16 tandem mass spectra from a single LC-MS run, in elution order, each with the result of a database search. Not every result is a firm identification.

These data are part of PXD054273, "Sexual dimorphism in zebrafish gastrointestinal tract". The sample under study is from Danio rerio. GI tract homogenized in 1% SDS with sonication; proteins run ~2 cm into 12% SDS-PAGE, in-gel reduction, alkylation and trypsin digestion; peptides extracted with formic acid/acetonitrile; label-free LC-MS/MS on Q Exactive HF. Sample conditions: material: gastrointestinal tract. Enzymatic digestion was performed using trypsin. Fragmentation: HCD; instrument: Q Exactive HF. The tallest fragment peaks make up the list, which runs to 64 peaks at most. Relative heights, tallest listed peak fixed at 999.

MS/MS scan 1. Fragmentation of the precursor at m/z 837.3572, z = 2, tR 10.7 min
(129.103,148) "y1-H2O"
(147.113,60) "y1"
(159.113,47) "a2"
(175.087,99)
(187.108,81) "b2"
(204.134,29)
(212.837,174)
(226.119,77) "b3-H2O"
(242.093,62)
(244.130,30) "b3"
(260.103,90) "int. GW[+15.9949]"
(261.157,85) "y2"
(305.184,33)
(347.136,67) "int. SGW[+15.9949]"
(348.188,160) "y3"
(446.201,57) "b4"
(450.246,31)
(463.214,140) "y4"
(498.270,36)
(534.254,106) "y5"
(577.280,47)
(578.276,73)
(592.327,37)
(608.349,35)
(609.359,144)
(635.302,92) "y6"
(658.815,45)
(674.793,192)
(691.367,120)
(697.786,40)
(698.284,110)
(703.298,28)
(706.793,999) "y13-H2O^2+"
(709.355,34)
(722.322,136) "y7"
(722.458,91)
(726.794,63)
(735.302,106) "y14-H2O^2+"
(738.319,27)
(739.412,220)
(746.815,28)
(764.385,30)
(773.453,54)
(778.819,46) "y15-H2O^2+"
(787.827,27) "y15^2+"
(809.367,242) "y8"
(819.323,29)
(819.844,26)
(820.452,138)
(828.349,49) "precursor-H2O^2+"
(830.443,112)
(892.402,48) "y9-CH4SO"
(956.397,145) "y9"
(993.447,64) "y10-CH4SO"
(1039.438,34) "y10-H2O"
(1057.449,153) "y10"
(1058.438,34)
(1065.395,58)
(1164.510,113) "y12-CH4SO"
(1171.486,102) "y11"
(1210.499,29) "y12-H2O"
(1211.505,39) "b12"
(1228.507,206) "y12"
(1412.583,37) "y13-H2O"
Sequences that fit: {"VSGW[+15.9949]GNTM[+15.9949]SSTADSNK": "medium"}

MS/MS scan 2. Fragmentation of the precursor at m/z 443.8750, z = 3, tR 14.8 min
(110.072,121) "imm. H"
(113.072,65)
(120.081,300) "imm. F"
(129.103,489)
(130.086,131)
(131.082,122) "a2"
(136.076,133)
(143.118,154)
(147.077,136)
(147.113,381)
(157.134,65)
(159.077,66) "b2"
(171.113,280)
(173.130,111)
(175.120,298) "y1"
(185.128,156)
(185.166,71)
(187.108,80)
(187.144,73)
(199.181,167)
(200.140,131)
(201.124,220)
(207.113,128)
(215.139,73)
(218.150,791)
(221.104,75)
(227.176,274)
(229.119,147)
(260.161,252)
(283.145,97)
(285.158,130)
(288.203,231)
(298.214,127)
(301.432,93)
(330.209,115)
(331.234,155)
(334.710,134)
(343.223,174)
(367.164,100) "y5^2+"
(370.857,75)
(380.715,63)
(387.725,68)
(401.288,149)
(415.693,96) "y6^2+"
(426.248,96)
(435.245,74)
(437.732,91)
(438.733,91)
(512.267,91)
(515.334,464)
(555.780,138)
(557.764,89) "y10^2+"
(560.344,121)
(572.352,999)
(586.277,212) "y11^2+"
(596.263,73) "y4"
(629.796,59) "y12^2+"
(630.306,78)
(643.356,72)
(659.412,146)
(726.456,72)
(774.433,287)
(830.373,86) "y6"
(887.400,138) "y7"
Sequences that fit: {"ASGGGLGPHNFC[+57.0215]R": "high"}
Precursor error: -0.9 ppm
Explained intensity: 16%
Species: Danio rerio
Termini: one end was not made by the enzyme
Order not fixed by the main ion series: G4-L6, N10-C12

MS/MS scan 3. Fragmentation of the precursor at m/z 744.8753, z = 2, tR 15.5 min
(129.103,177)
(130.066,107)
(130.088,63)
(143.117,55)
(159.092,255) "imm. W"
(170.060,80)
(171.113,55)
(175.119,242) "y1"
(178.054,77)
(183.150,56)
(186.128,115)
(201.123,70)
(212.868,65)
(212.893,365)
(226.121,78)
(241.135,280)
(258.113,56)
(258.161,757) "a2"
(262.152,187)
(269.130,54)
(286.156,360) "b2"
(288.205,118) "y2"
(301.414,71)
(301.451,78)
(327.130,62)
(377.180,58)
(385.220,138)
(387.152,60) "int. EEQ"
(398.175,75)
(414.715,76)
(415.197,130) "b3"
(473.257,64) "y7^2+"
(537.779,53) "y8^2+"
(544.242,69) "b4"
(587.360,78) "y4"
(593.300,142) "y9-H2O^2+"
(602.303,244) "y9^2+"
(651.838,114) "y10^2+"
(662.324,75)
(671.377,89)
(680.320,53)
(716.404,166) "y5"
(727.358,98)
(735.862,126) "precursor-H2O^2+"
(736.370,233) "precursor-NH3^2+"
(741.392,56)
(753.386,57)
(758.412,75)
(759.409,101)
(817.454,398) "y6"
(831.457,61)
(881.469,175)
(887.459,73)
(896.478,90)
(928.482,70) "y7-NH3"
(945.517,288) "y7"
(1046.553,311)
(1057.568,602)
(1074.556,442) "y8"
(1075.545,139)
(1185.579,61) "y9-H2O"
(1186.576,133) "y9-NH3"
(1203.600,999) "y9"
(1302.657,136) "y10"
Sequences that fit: {"WVEEQTENK[+57.0215]IR": "medium"}

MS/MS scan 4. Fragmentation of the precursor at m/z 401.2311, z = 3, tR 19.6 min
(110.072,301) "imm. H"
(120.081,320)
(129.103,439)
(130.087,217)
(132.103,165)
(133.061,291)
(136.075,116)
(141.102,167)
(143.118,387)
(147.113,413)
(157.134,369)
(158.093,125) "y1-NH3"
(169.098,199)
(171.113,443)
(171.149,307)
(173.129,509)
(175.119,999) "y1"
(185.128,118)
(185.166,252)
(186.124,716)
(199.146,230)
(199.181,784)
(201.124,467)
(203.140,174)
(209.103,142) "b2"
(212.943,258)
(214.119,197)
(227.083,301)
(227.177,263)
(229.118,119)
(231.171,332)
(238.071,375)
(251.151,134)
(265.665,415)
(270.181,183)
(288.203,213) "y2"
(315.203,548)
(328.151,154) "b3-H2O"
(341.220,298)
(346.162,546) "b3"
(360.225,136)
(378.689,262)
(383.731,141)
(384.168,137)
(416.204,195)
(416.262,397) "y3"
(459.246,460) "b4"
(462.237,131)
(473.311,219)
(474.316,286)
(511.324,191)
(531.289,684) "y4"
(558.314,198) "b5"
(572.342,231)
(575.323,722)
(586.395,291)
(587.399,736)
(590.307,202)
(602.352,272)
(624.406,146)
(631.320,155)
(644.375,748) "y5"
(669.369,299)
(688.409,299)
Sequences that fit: {"AHHLVLDQLR": "high"}
Precursor error: -1.1 ppm
Explained intensity: 24%
Species: Danio rerio
Termini: one end was not made by the enzyme
Order not fixed by the main ion series: A1-H2

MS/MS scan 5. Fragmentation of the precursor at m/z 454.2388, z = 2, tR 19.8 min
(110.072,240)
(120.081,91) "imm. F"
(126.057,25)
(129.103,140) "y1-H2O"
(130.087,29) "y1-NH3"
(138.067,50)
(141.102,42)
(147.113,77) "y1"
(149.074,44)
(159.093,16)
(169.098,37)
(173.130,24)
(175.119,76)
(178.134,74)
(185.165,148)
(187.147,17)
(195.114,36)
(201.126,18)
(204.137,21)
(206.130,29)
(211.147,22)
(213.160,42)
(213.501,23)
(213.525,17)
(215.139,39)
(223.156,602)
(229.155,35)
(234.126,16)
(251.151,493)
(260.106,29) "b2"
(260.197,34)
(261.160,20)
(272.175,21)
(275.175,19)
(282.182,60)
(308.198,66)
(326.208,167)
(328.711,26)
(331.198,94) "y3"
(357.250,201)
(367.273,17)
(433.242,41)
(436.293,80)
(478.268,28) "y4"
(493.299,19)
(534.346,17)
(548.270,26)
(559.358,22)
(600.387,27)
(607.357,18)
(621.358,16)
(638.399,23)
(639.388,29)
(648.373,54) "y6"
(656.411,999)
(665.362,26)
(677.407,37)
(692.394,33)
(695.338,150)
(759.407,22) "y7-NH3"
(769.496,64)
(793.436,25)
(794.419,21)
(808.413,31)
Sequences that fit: {"MQAVFPSK": "low"}

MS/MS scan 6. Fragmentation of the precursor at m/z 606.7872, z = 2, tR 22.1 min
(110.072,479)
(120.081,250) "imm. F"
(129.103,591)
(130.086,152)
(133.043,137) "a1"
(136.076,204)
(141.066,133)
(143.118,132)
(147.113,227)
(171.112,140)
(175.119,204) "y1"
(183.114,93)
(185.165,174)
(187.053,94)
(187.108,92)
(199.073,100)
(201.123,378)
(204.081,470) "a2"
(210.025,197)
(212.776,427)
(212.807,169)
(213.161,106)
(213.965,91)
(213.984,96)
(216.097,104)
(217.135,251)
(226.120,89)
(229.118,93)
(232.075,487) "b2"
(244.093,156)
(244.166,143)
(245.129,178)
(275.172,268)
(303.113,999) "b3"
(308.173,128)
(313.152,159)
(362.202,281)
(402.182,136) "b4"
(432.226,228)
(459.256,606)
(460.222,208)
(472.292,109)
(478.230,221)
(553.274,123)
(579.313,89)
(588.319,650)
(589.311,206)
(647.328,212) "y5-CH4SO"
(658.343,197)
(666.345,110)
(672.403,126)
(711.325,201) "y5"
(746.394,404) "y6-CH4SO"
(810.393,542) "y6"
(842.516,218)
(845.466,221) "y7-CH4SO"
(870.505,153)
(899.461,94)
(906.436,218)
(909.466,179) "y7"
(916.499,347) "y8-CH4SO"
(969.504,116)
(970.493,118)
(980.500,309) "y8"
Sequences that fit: {"C[+57.0215]AAVVQM[+15.9949]FNR as its M+1 isotope": "high"}
Explained intensity: 34%
Species: Danio rerio
Order not fixed by the main ion series: C1-A2, Q6-N9

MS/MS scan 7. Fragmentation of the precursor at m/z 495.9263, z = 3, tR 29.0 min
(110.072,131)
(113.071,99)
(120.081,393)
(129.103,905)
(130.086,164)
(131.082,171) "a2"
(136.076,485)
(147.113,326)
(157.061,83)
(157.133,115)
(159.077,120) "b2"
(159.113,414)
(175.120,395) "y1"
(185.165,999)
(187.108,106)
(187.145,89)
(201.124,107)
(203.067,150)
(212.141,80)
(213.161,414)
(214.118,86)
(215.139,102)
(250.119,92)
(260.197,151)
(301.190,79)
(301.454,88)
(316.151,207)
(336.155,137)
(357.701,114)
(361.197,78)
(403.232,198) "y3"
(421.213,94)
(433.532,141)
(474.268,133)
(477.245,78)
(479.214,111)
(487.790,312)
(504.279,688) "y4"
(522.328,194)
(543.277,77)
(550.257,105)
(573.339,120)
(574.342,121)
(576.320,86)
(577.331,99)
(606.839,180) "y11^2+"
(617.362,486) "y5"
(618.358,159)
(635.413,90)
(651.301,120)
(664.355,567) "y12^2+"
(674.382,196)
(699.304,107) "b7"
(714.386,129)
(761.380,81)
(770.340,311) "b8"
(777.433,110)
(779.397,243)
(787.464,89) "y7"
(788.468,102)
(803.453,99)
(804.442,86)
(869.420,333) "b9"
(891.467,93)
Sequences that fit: {"GTDGRPDAVITLDR": "high"}
Precursor error: -0.8 ppm
Explained intensity: 28%
Species: Danio rerio
Termini: one end was not made by the enzyme
Order not fixed by the main ion series: G1-T2, G4-D7, L12-D13

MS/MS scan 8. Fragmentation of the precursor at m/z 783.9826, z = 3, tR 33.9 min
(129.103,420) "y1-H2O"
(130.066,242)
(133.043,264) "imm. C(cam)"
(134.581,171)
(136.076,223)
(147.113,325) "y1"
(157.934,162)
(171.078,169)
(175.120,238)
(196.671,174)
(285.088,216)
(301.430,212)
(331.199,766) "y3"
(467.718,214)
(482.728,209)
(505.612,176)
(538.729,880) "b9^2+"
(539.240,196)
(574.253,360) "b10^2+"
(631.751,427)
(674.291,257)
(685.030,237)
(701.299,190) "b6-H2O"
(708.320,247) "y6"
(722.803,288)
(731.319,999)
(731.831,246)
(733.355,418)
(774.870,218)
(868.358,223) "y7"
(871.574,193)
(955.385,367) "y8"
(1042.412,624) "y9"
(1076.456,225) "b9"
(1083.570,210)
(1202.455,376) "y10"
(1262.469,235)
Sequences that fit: {"DELHHSGWNAC[+57.0215]SSC[+57.0215]FDDPSK as its M+1 isotope": "fairly high"}
Explained intensity: 45%
Species: Danio rerio
Order not fixed by the main ion series: D1-N9, F15-D17, P18-S19

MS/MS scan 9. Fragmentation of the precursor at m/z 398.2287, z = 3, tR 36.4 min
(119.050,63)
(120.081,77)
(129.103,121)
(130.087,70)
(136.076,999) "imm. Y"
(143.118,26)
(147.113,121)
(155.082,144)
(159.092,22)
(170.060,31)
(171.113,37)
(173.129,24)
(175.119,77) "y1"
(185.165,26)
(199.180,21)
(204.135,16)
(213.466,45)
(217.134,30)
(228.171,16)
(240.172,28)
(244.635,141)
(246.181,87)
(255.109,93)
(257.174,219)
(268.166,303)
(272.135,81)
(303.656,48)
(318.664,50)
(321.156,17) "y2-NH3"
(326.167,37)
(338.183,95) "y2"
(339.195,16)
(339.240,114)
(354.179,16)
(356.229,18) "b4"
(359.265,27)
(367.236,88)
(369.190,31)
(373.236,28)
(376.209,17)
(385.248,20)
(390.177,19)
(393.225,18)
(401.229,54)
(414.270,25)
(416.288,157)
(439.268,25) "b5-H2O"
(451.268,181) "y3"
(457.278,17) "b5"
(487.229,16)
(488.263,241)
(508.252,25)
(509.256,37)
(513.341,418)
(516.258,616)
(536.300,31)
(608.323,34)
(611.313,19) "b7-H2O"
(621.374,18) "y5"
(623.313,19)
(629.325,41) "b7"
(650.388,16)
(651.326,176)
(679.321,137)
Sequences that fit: {"KGGLTDGLLYR": "fairly high"}
Precursor error: +2.6 ppm
Explained intensity: 26%
Species: Danio rerio
Termini: one end was not made by the enzyme
Order not fixed by the main ion series: K1-L4

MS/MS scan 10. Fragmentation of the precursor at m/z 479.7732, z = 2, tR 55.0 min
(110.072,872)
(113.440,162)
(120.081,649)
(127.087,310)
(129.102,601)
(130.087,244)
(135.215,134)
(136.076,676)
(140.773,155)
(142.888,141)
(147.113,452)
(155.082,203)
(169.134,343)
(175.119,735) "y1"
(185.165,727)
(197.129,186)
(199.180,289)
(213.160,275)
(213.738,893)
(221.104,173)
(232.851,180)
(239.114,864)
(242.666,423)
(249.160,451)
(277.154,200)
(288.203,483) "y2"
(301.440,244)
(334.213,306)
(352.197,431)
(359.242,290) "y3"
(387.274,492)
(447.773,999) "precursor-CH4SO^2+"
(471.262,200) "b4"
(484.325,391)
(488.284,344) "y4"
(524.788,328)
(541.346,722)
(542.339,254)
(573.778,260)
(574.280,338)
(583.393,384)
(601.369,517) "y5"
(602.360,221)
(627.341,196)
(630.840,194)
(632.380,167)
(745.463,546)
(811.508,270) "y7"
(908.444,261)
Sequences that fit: {"M[+15.9949]PILEAIR": "fairly high"}
Precursor error: +0.1 ppm
Explained intensity: 20%
Species: Danio rerio
Termini: one end was not made by the enzyme
Order not fixed by the main ion series: P2-I3

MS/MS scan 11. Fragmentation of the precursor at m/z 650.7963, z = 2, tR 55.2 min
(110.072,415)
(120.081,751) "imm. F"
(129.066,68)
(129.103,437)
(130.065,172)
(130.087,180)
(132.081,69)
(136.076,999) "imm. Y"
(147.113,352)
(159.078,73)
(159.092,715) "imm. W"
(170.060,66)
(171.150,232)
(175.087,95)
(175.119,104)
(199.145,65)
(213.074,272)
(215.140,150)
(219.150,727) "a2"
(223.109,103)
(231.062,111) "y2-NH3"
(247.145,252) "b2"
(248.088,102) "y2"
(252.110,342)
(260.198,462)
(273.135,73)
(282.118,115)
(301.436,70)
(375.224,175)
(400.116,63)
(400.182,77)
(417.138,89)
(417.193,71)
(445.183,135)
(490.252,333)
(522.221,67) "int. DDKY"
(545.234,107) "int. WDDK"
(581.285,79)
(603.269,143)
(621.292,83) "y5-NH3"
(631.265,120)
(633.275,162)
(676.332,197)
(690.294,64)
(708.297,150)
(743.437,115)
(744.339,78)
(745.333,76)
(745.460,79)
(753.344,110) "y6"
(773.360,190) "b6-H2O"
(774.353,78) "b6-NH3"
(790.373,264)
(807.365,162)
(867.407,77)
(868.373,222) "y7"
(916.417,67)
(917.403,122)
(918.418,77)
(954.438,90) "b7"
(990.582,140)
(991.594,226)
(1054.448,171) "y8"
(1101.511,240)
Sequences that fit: {"VFWDDKYVND": "medium"}

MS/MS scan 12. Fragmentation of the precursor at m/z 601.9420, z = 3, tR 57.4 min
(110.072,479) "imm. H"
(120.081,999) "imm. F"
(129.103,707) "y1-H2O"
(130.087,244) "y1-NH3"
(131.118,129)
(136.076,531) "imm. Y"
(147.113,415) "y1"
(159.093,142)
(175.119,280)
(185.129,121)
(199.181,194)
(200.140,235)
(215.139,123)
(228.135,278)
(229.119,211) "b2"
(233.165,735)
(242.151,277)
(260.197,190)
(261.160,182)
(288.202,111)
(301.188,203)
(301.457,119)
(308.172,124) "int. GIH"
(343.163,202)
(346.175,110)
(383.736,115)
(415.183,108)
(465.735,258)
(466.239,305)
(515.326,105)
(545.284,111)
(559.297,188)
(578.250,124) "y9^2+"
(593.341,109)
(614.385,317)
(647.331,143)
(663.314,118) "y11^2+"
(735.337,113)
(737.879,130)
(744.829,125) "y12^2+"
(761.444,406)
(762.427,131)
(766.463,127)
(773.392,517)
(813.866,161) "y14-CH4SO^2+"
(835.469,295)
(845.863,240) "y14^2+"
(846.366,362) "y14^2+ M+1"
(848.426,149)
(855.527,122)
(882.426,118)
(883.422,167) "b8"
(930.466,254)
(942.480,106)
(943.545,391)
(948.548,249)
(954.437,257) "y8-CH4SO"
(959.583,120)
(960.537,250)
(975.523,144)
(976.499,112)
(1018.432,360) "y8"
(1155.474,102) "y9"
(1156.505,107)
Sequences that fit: {"LN[+0.9840]SYGIHPFYM[+15.9949]GMEK": "medium", "LN[+0.9840]SYGIHPFYMGM[+15.9949]EK": "very low"}
Same sequence; the site is what is uncertain.
Species: Danio rerio

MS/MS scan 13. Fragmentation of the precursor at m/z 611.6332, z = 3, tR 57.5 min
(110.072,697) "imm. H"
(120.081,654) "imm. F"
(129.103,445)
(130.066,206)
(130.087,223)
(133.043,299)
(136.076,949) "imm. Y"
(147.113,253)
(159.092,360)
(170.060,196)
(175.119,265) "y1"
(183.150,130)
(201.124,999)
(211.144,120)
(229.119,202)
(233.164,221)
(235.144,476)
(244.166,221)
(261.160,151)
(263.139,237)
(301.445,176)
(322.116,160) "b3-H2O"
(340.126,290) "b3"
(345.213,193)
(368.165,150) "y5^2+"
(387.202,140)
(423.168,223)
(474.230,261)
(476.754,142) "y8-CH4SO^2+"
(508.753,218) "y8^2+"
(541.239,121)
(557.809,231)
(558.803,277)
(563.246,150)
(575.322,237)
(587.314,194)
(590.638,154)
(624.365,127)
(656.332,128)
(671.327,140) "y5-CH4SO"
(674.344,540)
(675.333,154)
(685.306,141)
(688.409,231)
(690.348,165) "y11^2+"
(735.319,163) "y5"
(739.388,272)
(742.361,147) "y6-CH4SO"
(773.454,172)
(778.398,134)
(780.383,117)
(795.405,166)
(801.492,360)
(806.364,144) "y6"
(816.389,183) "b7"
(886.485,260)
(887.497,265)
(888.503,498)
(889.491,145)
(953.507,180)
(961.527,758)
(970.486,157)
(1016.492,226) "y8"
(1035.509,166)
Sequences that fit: {"DSHISYLPLAHM[+15.9949]FER as its M+1 isotope": "medium"}

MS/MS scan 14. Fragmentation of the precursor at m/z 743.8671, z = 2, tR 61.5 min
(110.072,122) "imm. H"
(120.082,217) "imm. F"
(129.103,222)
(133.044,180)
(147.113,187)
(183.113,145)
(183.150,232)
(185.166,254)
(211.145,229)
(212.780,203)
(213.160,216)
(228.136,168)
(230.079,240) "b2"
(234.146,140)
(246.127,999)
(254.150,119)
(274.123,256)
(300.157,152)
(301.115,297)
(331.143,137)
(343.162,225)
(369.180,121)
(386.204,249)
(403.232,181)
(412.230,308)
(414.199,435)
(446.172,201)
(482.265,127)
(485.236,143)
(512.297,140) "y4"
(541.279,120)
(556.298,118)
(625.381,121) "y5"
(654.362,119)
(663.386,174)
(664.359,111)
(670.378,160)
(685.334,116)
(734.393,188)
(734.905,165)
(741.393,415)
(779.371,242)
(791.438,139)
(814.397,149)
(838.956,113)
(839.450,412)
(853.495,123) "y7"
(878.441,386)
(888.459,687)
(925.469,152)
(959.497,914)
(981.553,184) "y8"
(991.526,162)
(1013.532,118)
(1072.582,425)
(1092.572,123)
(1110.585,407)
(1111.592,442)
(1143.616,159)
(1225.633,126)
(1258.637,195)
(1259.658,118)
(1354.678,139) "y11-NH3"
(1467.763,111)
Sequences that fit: {"DNFEQEVIHLSR": "fairly high"}
Precursor error: -1.0 ppm
Explained intensity: 9%
Species: Danio rerio
Order not fixed by the main ion series: D1-N2, F3-E4, E6-V7, H9-R12

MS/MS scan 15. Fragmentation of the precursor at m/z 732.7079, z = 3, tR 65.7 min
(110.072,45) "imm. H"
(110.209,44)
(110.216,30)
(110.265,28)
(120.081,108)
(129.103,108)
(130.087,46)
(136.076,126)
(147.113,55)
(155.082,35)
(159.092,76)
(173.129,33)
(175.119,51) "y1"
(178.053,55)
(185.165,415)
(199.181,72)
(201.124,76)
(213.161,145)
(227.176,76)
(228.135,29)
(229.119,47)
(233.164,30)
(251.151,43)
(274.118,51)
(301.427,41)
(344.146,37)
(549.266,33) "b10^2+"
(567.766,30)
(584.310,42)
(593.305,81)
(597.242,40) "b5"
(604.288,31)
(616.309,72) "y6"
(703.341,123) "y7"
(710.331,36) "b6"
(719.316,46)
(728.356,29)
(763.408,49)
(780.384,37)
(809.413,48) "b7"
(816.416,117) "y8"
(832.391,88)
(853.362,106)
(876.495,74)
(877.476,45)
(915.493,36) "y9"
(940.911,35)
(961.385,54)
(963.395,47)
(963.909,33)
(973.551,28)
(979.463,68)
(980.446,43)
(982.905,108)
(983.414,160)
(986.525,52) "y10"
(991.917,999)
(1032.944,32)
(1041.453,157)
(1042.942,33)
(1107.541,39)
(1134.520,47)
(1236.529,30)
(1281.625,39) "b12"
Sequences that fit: {"AHC[+57.0215]EVLVSNSLAVLSGSEAPR": "fairly high"}
Precursor error: +0.6 ppm
Explained intensity: 14%
Species: Danio rerio
Termini: one end was not made by the enzyme
Order not fixed by the main ion series: A1-V5, S8-S10, G16-P20

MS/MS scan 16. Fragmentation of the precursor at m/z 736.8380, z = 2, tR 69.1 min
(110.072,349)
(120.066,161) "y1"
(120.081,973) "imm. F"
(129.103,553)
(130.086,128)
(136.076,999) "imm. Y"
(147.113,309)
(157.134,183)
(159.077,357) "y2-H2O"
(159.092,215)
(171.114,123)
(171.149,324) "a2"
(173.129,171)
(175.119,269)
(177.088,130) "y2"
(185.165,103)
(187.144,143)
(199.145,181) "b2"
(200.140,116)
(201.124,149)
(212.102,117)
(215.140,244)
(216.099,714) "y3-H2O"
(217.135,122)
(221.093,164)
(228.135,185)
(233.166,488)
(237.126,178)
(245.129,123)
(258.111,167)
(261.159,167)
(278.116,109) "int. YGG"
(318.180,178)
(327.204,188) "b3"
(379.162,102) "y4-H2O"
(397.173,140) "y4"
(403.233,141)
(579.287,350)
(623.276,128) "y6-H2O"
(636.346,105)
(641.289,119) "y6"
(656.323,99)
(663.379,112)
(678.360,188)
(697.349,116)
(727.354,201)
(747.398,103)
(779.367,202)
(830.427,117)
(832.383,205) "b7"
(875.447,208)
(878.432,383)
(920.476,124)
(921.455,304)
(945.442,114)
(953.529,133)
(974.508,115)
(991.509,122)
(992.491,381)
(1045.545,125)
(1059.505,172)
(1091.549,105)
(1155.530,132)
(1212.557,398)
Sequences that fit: {"VVQEFNDPFYGGT": "high"}
Precursor error: -0.3 ppm
Explained intensity: 34%
Species: Danio rerio
Termini: one end was not made by the enzyme
Order not fixed by the main ion series: E4-D7, P8-F9, Y10-G11